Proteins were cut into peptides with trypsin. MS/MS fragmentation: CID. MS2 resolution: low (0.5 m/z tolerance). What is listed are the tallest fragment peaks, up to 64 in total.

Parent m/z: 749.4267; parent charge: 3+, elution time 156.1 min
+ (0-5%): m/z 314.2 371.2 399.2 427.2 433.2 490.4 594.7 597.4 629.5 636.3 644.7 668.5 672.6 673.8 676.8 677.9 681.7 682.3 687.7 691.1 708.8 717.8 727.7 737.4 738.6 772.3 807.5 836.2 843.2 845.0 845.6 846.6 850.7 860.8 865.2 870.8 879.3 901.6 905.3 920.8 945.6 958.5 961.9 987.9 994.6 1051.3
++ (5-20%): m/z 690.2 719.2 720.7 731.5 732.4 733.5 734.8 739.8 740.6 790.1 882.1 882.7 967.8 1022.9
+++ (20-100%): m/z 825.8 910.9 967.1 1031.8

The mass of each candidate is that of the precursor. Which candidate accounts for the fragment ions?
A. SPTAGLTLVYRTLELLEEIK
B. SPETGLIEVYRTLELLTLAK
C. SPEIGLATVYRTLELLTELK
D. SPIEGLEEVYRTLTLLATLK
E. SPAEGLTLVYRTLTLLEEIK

SPEIGLATVYRTLELLTELK, choice C. The counts of b and y ions that match are 5 for A, 5 for B, 18 for C, 7 for D and 9 for E.

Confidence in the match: 99%
Explained peaks: 490.4 [y4]; 845.6 [y7]; 690.2 [y11^2]; 739.8 [y12^2]; 790.1 [y13^2]; 825.8 [y14^2]; 882.1 [y15^2]; 910.9 [y16^2]; 967.1 [y17^2]; 1031.8 [y18^2]; 720.7 [y19^3]; 314.2 [b3]; 427.2 [b4]; 597.4 [b6]; 668.5 [b7]